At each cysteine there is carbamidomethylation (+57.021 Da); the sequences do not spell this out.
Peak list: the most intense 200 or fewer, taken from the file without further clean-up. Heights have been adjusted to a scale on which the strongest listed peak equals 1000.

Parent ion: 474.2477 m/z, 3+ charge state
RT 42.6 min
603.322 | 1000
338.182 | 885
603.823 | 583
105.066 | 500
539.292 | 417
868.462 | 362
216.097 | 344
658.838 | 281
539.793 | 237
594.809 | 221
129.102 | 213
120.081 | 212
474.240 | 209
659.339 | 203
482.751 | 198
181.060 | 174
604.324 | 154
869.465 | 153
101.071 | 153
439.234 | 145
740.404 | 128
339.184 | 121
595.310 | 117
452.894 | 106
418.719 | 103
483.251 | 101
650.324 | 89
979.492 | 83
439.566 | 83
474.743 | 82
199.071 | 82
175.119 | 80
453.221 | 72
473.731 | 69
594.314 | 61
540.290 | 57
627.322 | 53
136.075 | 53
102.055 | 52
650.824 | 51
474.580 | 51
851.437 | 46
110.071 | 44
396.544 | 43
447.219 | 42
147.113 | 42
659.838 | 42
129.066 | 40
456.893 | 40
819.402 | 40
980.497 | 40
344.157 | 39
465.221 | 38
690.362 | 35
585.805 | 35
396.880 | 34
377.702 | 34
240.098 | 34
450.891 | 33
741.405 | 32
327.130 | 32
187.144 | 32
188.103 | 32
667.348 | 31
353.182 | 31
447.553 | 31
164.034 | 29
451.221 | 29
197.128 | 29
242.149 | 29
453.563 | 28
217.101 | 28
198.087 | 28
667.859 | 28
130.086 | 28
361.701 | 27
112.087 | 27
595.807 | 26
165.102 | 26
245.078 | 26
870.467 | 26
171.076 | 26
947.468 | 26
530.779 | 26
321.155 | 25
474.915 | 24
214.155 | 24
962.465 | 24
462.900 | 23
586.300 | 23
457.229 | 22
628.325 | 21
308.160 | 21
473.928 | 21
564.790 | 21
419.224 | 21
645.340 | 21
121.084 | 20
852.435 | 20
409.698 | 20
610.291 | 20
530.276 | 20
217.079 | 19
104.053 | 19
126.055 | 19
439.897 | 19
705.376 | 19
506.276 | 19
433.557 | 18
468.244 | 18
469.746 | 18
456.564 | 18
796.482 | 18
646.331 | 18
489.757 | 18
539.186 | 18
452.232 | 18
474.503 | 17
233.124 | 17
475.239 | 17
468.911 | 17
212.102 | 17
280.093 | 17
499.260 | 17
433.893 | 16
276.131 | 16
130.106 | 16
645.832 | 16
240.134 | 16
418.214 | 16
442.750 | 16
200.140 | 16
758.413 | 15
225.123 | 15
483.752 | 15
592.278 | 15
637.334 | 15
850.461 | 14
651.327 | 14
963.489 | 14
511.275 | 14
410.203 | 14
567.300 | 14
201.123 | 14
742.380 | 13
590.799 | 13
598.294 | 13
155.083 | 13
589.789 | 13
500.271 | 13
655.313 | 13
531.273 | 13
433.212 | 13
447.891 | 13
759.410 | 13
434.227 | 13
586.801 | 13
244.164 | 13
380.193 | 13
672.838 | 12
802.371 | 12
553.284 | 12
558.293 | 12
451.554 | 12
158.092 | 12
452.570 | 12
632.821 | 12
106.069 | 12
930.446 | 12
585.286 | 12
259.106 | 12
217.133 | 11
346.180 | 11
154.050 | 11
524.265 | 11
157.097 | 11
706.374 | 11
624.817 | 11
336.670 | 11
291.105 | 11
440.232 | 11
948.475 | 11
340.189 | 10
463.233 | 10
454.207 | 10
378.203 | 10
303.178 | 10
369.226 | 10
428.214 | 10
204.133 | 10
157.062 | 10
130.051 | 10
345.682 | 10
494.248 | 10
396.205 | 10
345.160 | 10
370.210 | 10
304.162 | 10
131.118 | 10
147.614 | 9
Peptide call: SQQLQNLRDYR [confident, 99%]
Mods: none; Elemental formula: C59H97N21O20; Error: -0.4 ppm; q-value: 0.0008; Order not fixed by the main ion series: L7-D9
Annotation: 603.322 -> y9++ | 338.182 -> y2 | 603.823 -> y9++ M+1 | 539.292 -> y8++ | 216.097 -> b2 | 658.838 -> y10-NH3++ | 539.793 -> y8++ M+1 | 594.809 -> y9-NH3++ | 659.339 -> y10-NH3++ M+1 | 482.751 -> y7++ | 604.324 -> y9++ M+2 | 101.071 -> Imm-Q | 439.234 -> b4-H2O | 339.184 -> y2 M+1 | 595.310 -> y9-NH3++ M+1 | 418.719 -> y6++ | 483.251 -> y7++ M+1 | 199.071 -> b2-NH3 | 175.119 -> y1 | 594.314 -> y9-H2O++ | 540.290 -> y8++ M+2 | 136.075 -> Imm-Y | 659.838 -> y10-NH3++ M+2 | 819.402 -> y6-NH3 | 344.157 -> b3 | 327.130 -> b3-NH3 | 188.103 -> a2 | 667.348 -> y10++ | 242.149 -> QL internal | 217.101 -> b2 M+1 | 198.087 -> b2-H2O | 361.701 -> y5++ | 112.087 -> Imm-R-NH3 | 595.807 -> y9-NH3++ M+2 | 947.468 -> y7-NH3 | 530.779 -> y8-NH3++ | 321.155 -> y2-NH3 | 214.155 -> QL-CO internal | 419.224 -> y6++ M+1 | 468.244 -> prec-H2O+++ | 499.260 -> NLRD internal | 483.752 -> y7++ M+2 | 592.278 -> y4-NH3 | 158.092 -> y1-NH3 | 948.475 -> y7-NH3 M+1 | 340.189 -> y2 M+2 | 345.160 -> b3 M+1 | 370.210 -> QQL internal

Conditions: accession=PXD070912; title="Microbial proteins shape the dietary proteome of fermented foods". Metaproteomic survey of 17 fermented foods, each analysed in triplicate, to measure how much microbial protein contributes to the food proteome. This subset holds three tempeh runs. Sample details: material: tempeh; extract: SDS lysate, S-Trap tryptic peptides. Digestion enzyme: trypsin. Note that the data were acquired on Orbitrap Exploris 480 with HCD fragmentation.